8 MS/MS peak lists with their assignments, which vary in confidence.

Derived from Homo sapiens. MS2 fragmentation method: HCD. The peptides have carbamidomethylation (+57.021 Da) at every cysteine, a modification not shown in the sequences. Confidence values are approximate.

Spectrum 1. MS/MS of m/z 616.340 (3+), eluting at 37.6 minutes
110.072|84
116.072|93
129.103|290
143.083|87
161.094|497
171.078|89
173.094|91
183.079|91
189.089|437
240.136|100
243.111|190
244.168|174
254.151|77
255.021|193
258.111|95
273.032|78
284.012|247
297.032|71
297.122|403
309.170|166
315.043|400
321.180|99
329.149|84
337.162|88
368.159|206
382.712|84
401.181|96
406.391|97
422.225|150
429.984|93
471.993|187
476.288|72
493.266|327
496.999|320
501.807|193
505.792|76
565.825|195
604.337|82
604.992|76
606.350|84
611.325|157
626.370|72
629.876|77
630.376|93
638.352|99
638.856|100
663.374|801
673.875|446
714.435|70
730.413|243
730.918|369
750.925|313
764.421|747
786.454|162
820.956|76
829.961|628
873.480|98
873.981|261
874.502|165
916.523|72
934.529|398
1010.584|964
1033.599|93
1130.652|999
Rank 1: TSSANQKPVGLTGLATSSK
Chance of being right: 99%
Molecular formula: C77H135N23O29
Intensity explained: 53%
Backbone bonds with an ion: 14 of 18
Assignments: 129.103 is y1-H2O, 161.094 is y3++, 171.078 is b2-H2O, 173.094 is int AT, 189.089 is b2, 243.111 is int NQ, 254.151 is int PVG, 258.111 is b3-H2O, 321.180 is y3, 329.149 is b4-H2O, 382.712 is y8++, 401.181 is int SANQ, 422.225 is y4, 493.266 is y5, 565.825 is y12++, 606.350 is y6, 629.876 is y13++, 630.376 is y13++ M+1, 663.374 is y7, 750.925 is y15++, 764.421 is y8, 786.454 is y16++, 820.956 is y17-H2O++, 829.961 is y17++, 873.480 is y18++, 916.523 is y10-H2O, 934.529 is y10, 1033.599 is y11, 1130.652 is y12

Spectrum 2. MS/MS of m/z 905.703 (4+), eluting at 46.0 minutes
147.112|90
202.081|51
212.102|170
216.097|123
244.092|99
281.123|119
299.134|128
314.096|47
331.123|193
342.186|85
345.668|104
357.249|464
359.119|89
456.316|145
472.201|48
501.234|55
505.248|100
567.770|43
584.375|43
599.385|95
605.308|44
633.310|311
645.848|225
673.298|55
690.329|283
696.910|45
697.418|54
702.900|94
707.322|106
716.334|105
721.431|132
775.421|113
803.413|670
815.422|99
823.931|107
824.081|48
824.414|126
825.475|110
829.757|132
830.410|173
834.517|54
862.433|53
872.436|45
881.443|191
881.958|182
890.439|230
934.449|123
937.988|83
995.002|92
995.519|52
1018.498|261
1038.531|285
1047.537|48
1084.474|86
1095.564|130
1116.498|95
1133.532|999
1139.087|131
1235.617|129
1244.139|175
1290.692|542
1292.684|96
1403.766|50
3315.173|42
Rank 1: RGQYQGLSQDPNSLSNLDQDLPNNMIHQVPIK
Chance of being right: 99%
Molecular formula: C154H247N47O52S
Intensity explained: 81%
Backbone bonds with an ion: 22 of 31
Assignments: 147.112 is y1, 202.081 is int NS, 212.102 is int PN, 216.097 is int SQ, 244.092 is int QD, 281.123 is int PNS-H2O, 299.134 is int PNS, 331.123 is int SQD, 342.186 is b3, 345.668 is b6++, 357.249 is y3, 359.119 is int DQD, 456.316 is y4, 472.201 is int LDQD, 501.234 is b9-NH3++, 505.248 is b4, 584.375 is y5, 605.308 is a5, 633.310 is b5, 645.848 is y11++, 673.298 is b6-NH3, 690.329 is b6, 707.322 is b13-H2O++, 716.334 is b13++, 721.431 is y6, 775.421 is a7, 803.413 is b7, 815.422 is y14-NH3++, 823.931 is y14++, 829.757 is y22+++, 834.517 is y7, 872.436 is b8-H2O, 881.443 is y15++, 890.439 is b8, 937.988 is y16++, 995.002 is y17++, 1018.498 is b9, 1038.531 is y18++, 1116.498 is b10-NH3, 1133.532 is b10, 1235.617 is y22-NH3++, 1244.139 is y22++, 1290.692 is y11, 1403.766 is y12

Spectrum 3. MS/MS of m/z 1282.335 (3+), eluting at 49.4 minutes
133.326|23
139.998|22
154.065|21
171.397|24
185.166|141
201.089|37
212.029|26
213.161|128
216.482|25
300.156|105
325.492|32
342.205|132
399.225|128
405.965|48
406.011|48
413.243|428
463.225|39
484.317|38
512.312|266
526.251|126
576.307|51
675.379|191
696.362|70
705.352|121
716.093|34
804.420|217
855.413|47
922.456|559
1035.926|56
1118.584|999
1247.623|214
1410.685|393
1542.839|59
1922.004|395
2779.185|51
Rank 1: ATLSPPFYSTNMLSLATKIVEAVYEPVPEGIYSEK
Chance of being right: 60%
Other candidates: another sequence or form, 40%
Assignments: 185.166 is int IV-CO, 201.089 is int EA, 213.161 is int IV, 300.156 is int VEA, 342.205 is int IVE, 399.225 is int TLSP, 413.243 is int IVEA, 463.225 is int EAVY, 526.251 is y4, 696.362 is y6, 855.413 is y15++, 922.456 is y8, 1118.584 is y10, 1247.623 is y11, 1410.685 is y12, 1922.004 is y17

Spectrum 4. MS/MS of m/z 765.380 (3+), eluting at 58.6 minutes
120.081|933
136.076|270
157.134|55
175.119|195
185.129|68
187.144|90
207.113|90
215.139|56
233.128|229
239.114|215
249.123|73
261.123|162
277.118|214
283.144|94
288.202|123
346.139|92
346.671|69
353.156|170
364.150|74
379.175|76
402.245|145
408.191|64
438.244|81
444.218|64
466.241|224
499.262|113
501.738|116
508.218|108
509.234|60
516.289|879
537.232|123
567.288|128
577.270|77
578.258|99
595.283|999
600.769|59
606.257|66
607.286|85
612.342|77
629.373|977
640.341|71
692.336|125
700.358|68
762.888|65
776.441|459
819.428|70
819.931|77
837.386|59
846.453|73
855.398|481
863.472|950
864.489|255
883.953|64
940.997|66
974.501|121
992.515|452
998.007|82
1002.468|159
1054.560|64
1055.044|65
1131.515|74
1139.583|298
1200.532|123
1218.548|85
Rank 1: (+43.01)-TRTHNLEPYFESFINNLR
Chance of being right: 99%
Molecular formula: C102H152N30O31
Intensity explained: 63%
Backbone bonds with an ion: 10 of 17
Assignments: 120.081 is imm F, 136.076 is imm Y, 175.119 is y1, 233.128 is int PY-CO, 239.114 is int TH, 249.123 is int FE-CO, 261.123 is int PY, 277.118 is int FE, 288.202 is y2, 346.139 is int FES-H2O, 353.156 is int THN, 364.150 is int FES, 402.245 is y3, 408.191 is int PYF, 466.241 is int THNL, 499.262 is y4-NH3, 516.289 is y4, 537.232 is int EPYF, 612.342 is y5-NH3, 629.373 is y5, 700.358 is y11++, 776.441 is y6, 846.453 is y7-NH3, 863.472 is y7, 974.501 is y8-H2O, 992.515 is y8, 1139.583 is y9

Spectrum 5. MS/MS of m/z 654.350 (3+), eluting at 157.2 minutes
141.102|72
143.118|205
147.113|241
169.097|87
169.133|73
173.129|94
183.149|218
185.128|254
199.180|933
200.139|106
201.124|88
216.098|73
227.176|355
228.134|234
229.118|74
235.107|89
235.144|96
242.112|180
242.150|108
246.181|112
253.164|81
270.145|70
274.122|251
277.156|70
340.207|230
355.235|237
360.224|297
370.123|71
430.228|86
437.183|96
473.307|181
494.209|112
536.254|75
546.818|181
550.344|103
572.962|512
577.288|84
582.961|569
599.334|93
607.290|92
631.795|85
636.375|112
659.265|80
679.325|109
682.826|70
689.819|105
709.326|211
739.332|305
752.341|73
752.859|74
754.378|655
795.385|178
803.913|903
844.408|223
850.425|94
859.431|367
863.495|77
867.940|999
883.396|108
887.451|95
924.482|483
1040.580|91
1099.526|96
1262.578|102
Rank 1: ILQVGNRDDSNLYINVK
Chance of being right: 90%
Molecular formula: C85H141N25O28
Intensity explained: 50%
Backbone bonds with an ion: 10 of 16
Assignments: 147.113 is y1, 199.180 is a2, 200.139 is int QV-CO, 227.176 is b2, 228.134 is int QV, 242.150 is int LQ, 246.181 is y2, 277.156 is int LY, 355.235 is b3, 360.224 is y3, 473.307 is y4, 636.375 is y5, 754.378 is y13++, 803.913 is y14++, 859.431 is y15-NH3++, 863.495 is y7, 867.940 is y15++, 924.482 is y16++

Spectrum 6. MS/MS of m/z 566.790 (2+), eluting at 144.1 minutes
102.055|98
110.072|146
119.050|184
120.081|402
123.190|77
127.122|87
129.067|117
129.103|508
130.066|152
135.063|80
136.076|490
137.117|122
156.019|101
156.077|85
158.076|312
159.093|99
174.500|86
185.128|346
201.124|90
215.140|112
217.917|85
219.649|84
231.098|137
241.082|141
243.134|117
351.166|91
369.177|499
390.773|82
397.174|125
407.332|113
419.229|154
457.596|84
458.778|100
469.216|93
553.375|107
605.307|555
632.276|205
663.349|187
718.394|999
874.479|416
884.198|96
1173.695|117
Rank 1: (+42.01)-SERLWSNAK
Chance of being right: 90%
Molecular formula: C49H77N15O16
Intensity explained: 39%
Backbone bonds with an ion: 4 of 8
Assignments: 102.055 is a1, 129.103 is y1-H2O, 159.093 is imm W, 201.124 is y2-NH3, 231.098 is a2, 241.082 is b2-H2O, 419.229 is y4, 605.307 is y5, 718.394 is y6, 874.479 is y7

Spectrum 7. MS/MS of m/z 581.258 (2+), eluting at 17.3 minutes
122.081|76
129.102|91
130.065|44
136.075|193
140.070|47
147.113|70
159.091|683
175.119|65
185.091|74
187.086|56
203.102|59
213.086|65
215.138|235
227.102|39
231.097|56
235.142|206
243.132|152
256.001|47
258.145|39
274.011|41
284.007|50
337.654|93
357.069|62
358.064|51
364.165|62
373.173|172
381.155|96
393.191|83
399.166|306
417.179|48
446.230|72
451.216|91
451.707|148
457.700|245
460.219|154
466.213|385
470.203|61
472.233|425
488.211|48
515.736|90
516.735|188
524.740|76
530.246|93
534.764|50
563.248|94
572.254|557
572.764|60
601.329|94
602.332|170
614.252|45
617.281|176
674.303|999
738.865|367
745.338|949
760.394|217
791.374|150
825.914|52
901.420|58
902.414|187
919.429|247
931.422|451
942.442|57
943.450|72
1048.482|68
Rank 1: Q(+0.98)TWAGSHSMR
Chance of being right: 99%
Molecular formula: C48H72N16O16S
Intensity explained: 57%
Backbone bonds with an ion: 8 of 9
Assignments: 159.091 is imm W, 175.119 is y1, 203.102 is a2, 213.086 is b2-H2O, 231.097 is b2, 337.654 is y6++, 364.165 is y7-H2O++, 373.173 is y7++, 393.191 is y3, 399.166 is b3-H2O, 417.179 is b3, 457.700 is y8-NH3++, 460.219 is a4, 466.213 is y8++, 470.203 is b4-H2O, 488.211 is b4, 516.735 is y9++, 530.246 is y4, 572.254 is precursor-H2O++, 614.252 is b6-H2O, 617.281 is y5, 674.303 is y6, 745.338 is y7, 931.422 is y8

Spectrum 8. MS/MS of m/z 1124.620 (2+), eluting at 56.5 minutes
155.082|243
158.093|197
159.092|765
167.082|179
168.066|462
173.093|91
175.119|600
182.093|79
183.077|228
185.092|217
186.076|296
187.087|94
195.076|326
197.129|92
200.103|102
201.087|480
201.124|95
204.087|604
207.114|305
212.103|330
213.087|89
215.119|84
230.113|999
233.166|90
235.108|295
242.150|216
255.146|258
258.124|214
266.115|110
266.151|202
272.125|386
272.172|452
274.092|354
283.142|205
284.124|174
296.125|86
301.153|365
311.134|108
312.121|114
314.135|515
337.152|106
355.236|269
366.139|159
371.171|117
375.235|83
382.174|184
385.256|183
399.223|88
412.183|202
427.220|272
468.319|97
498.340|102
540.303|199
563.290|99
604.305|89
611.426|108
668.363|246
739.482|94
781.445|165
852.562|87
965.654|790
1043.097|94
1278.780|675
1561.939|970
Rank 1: TQAEAWPSVPTDLLQLLLPR
Chance of being right: 99%
Molecular formula: C103H166N26O30
Intensity explained: 70%
Backbone bonds with an ion: 12 of 19
Assignments: 158.093 is y1-NH3, 159.092 is imm W, 167.082 is int PS-H2O, 173.093 is int AE-CO, 175.119 is y1, 183.077 is int AE-H2O, 185.092 is int PS, 197.129 is int VP, 200.103 is int QA, 201.087 is int AE, 212.103 is b2-H2O, 213.087 is b2-NH3, 230.113 is b2, 242.150 is int LQ, 255.146 is y2-NH3, 258.124 is int AW, 272.125 is int AEA, 272.172 is y2, 283.142 is b3-H2O, 284.124 is b3-NH3, 296.125 is int PTD-H2O, 301.153 is b3, 314.135 is int PTD, 355.236 is int LLQ, 371.171 is int WPS, 385.256 is y3, 412.183 is b4-H2O, 427.220 is int PTDL, 468.319 is int LLQL, 498.340 is y4, 540.303 is int PTDLL, 611.426 is y5, 668.363 is int PTDLLQ, 739.482 is y6, 852.562 is y7, 965.654 is y8, 1278.780 is y11, 1561.939 is y14